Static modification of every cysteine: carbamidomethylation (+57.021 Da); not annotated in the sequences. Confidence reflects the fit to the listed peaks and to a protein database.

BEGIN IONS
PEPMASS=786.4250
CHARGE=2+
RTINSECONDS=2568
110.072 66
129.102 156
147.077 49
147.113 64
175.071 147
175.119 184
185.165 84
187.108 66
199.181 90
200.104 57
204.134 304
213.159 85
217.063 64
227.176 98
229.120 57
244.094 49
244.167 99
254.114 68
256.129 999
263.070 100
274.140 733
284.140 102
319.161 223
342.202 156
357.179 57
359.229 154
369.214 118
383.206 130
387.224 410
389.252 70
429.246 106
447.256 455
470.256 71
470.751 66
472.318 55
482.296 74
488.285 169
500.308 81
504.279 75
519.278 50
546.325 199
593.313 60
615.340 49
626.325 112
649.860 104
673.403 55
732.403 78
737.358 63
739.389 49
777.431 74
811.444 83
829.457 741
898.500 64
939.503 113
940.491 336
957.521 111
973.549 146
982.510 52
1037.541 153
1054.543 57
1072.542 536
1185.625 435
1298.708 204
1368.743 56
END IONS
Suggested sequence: SSVLLDQPWVKDGK
Match confidence: secure
Also possible: nothing close
PTMs: none
Mass error: -0.0 ppm
Matched intensity: 82%
Cleavages seen: 12 of 13
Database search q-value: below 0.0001
Neutral mass: 1570.835 Da
Identified fragments: 129.102: y1-H2O, 147.077: a2, 147.113: y1, 175.071: b2, 185.165: int. VL-CO, 187.108: y2-NH3, 199.181: int. LL-CO, 204.134: y2, 213.159: int. VL, 227.176: int. LL, 229.120: int. LD, 244.094: int. DQ, 256.129: b3-H2O, 274.140: b3, 284.140: int. PW, 319.161: y3, 342.202: int. LLD, 357.179: int. LDQ, 359.229: a4, 369.214: b4-H2O, 383.206: int. PWV, 387.224: b4, 429.246: y4-H2O, 447.256: y4, 470.256: y8-H2O++, 470.751: y8-NH3++, 482.296: b5-H2O, 500.308: b5, 546.325: y5, 593.313: y10++, 615.340: b6, 626.325: int. PWVKD, 649.860: y11++, 732.403: y6, 811.444: y7-H2O, 829.457: y7, 939.503: y8-H2O, 940.491: y8-NH3, 957.521: y8, 1072.542: y9, 1185.625: y10, 1298.708: y11

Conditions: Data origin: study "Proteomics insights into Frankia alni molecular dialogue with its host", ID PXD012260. The sample was taken from Frankia alni ACN14a. Sample conditions: strain: ACN14a. Digestion of the proteins employed trypsin. The spectra were recorded on Q Exactive.